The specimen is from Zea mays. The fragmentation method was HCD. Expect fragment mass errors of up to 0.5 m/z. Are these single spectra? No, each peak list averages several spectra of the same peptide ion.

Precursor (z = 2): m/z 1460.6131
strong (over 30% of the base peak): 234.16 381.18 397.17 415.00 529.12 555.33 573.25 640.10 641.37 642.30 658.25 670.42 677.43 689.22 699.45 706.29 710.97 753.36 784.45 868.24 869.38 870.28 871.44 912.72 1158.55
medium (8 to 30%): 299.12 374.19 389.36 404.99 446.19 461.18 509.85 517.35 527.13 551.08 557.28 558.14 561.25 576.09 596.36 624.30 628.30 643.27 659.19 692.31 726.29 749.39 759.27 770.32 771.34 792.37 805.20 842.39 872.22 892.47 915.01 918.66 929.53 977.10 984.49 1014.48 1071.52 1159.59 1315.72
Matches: {"QSS[Phospho]M[Oxidation]ENISTPYQGSGVSSLSNDSSFSK": 0.45, "QS[Phospho]SM[Oxidation]ENISTPYQGSGVSSLSNDSSFSK": 0.40}
Peak assignments (top candidate):
- y2, 234.16
- y3, 381.18
- y5, 555.33
- b5-H3PO4, 561.25
- b5, 659.19
- y6, 670.42
- y7, 784.45
- b7-NH3, 869.38
- y8, 871.44
- y18-H2O^2, 915.01
- y9, 984.49
- y10, 1071.52
- y11, 1158.55
- y11 iso1, 1159.59